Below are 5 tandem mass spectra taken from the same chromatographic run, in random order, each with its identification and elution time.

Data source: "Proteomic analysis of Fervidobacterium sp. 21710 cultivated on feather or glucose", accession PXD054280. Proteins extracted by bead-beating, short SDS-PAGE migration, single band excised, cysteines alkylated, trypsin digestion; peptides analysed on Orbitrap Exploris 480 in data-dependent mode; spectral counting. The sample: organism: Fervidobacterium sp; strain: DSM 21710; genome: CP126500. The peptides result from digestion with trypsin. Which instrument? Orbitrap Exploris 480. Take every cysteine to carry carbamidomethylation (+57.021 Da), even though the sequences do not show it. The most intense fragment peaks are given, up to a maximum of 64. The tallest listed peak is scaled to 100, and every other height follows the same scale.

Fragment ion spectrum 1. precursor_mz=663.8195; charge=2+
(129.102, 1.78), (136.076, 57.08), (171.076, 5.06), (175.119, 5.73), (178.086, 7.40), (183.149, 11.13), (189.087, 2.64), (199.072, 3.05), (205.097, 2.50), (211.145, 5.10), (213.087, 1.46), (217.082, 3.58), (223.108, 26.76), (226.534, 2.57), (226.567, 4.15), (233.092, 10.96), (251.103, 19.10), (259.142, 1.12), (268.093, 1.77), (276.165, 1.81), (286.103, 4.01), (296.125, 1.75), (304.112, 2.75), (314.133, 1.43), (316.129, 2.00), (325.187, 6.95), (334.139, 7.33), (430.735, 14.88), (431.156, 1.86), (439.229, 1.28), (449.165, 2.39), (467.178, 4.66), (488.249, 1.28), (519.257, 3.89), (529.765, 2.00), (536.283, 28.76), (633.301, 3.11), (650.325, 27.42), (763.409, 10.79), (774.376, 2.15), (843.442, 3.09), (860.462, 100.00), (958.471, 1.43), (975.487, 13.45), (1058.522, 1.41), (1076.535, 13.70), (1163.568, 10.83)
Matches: {"YSTDPINPYTR": "99%"}
Annotated peaks:
imm(Y): 136.076
int. ST-18: 171.076
y1: 175.119
int. PI-28: 183.149
int. ST: 189.087
int. TD-18: 199.072
int. PI: 211.145
int. DP: 213.087
int. TD: 217.082
a2: 223.108
b2-18: 233.092
b2: 251.103
y2-17: 259.142
y2: 276.165
int. STD-18: 286.103
int. TDP-18: 296.125
int. STD: 304.112
int. TDP: 314.133
int. PIN: 325.187
b3-18: 334.139
y7^2: 430.735
y3: 439.229
b4-18: 449.165
b4: 467.178
y8^2: 488.249
y4-17: 519.257
y9-18^2: 529.765
y4: 536.283
y5-17: 633.301
y5: 650.325
y6: 763.409
y7-17: 843.442
y7: 860.462
y8-17: 958.471
y8: 975.487
y9-18: 1058.522
y9: 1076.535
y10: 1163.568
RT: 44.1 min

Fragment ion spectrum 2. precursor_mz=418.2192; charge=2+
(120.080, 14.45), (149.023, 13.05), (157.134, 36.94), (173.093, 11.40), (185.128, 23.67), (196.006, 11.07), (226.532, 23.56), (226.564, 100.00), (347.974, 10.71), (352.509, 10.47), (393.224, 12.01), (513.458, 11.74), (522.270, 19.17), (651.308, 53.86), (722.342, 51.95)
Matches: {"LAEEFAR": "99%"}
Annotated peaks:
imm(F): 120.080
a2: 157.134
b2: 185.128
y3: 393.224
y4: 522.270
y5: 651.308
y6: 722.342
RT: 28.7 min

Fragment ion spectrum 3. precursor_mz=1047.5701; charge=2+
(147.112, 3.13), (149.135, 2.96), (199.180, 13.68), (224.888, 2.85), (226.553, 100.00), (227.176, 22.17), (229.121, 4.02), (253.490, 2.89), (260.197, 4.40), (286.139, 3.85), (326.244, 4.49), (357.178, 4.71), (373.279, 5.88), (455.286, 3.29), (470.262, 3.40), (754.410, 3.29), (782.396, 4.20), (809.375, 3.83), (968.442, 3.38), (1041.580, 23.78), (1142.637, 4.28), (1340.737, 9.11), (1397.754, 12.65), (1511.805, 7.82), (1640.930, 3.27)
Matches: {"IIVEGANGPTTPEAEEILIK": "99%"}
Annotated peaks:
y1: 147.112
a2: 199.180
b2: 227.176
int. VE: 229.121
y2: 260.197
int. VEG: 286.139
b3: 326.244
int. VEGA: 357.178
y3: 373.279
b4: 455.286
b8: 754.410
y9: 1041.580
y10: 1142.637
y12: 1340.737
y13: 1397.754
y14: 1511.805
RT: 74.4 min

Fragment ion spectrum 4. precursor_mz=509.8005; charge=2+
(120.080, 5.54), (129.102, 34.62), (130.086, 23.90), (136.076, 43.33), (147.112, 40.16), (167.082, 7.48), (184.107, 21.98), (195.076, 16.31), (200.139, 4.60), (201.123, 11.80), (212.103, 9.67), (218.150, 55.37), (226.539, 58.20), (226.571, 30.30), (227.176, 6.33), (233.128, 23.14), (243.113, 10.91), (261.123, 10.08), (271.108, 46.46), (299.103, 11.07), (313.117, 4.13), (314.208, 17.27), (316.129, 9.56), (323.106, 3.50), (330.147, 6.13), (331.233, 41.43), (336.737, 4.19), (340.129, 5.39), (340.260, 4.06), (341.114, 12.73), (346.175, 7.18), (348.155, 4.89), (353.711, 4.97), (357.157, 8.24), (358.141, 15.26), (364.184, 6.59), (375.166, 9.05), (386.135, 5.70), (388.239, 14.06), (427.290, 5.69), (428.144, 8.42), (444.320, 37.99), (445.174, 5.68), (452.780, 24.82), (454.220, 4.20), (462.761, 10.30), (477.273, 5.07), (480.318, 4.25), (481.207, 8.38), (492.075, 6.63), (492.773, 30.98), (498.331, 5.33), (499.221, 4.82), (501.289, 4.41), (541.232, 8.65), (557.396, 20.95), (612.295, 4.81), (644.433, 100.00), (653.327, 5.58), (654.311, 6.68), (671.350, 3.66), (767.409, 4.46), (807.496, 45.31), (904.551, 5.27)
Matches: {"NPYSILLAK": "99%"}
Annotated peaks:
y1-18: 129.102
y1-17: 130.086
imm(Y): 136.076
y1: 147.112
a2: 184.107
b2-17: 195.076
y2-18: 200.139
y2-17: 201.123
b2: 212.103
y2: 218.150
int. IL: 227.176
int. PY-28: 233.128
int. PY: 261.123
y3-17: 314.208
int. PYS-18: 330.147
y3: 331.233
int. ILL: 340.260
int. YSI-18: 346.175
int. PYS: 348.155
b3-18: 357.157
b3-17: 358.141
int. YSI: 364.184
b3: 375.166
y4-17: 427.290
y4: 444.320
b4-17: 445.174
y8^2: 452.780
int. YSIL: 477.273
prec-17^2: 501.289
y5: 557.396
y6: 644.433
y7: 807.496
y8: 904.551
RT: 61.6 min

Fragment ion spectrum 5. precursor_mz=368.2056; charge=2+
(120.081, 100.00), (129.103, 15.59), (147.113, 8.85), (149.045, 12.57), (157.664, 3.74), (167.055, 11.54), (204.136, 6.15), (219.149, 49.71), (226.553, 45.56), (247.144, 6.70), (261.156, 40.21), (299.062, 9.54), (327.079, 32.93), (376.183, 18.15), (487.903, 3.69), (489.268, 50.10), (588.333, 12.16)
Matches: {"FVIDGGK": "99%"}
Annotated peaks:
imm(F): 120.081
y1-18: 129.103
y1: 147.113
y2: 204.136
a2: 219.149
b2: 247.144
y3: 261.156
y4: 376.183
y5: 489.268
y6: 588.333
RT: 30.6 min